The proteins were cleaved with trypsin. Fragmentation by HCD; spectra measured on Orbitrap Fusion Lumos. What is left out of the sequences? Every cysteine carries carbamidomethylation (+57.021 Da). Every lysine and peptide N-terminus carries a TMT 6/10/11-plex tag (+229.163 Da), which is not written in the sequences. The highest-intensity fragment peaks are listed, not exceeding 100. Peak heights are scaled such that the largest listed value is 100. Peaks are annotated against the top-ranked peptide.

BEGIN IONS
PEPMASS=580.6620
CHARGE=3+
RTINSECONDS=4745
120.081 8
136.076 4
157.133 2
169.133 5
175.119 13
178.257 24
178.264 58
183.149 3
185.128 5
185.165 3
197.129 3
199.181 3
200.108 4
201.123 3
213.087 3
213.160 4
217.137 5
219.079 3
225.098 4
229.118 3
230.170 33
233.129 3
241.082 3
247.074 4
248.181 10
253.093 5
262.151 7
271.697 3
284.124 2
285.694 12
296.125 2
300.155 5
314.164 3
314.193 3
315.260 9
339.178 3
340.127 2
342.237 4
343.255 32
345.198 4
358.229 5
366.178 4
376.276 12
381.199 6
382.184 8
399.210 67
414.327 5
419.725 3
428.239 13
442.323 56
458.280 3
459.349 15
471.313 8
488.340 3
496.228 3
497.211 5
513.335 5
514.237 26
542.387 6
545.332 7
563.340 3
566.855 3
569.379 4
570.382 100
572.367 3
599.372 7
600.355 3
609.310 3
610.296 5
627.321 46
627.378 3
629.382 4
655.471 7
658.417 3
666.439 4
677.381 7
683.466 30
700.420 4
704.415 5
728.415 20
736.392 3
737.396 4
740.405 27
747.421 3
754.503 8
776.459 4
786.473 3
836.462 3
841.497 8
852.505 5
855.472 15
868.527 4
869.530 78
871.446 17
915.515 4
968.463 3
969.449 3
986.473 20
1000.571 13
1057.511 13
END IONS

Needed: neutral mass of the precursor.
It comes to 1738.964 Da, via (m/z − 1.00728) × 3.

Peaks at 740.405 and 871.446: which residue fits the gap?
Taking the difference yields 131.041, in agreement with methionine (M), residue mass 131.040.

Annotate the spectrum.
175.119: y1 | 262.151: y2 | 399.210: y3 | 200.108: y3(2+) | 514.237: y4 | 627.321: y5 | 314.164: y5(2+) | 740.405: y6 | 871.446: y7 | 986.473: y8 | 1057.511: y9 | 343.255: b1 | 442.323: b2 | 570.382: b3 | 683.466: b4 | 754.503: b5 | 869.530: b6 | 1000.571: b7 | 381.199: y3-H2O | 382.184: y3-NH3 | 496.228: y4-H2O | 497.211: y4-NH3 | 609.310: y5-H2O | 610.296: y5-NH3 | 968.463: y8-H2O | 969.449: y8-NH3 | 666.439: b4-NH3 | 852.505: b6-NH3 | 315.260: a1 | 414.327: a2 | 542.387: a3 | 655.471: a4 | 157.133: internal-LA-CO | 185.128: internal-LA | 201.123: internal-LN(deam)-CO | 219.079: internal-DM-CO | 225.098: internal-HS | 229.118: internal-LN(deam) | 247.074: internal-DM | 253.093: internal-N(deam)H | 300.155: internal-LAD | 340.127: internal-N(deam)HS | 366.178: internal-LN(deam)H | 230.170: cleaved tag

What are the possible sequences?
{"LVQLADMLLN(deam)HSR": "99%"}

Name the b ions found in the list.
b1, b2, b3, b4, b5, b6 and b7.